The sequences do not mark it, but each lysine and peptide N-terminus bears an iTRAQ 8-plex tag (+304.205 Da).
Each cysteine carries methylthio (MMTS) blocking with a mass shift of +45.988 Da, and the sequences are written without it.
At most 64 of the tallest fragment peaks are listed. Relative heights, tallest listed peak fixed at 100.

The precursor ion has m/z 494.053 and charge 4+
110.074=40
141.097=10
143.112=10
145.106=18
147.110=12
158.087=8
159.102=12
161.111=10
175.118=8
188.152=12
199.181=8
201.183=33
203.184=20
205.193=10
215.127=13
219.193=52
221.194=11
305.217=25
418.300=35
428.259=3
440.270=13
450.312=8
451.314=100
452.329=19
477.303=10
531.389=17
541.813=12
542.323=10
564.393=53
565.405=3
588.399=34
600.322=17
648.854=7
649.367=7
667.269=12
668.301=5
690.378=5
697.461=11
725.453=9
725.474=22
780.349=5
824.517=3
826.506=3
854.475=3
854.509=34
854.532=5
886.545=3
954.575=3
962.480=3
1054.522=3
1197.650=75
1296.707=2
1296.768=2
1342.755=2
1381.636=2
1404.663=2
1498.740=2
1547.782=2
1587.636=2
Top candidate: LLGHEVEDVIIK [secure]
Mods: only the fixed ones
Bonds covered: 10 of 11
Protein match: Regulator of nonsense transcripts 1 (UPF1, Q92900)
Residues: 456-467
Taxon: Homo sapiens
Precursor neutral mass: 1972.183 Da
Residues the ladder does not order: V6-E7
Ion assignments:
mz,ion
451.314,y1
1197.650,b8
564.393,y2
110.074,immonium H
418.300,b1
588.399,b3
854.509,b5
531.389,b2
541.813,b7²⁺
697.461,a4
725.453,b4
648.854,b9²⁺
826.506,a5
1296.707,b9

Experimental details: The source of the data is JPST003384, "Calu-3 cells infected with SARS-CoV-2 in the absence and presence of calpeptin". The sample under study is from Homo sapiens. The proteins were cleaved with trypsin. Instrument used: TripleTOF 5600.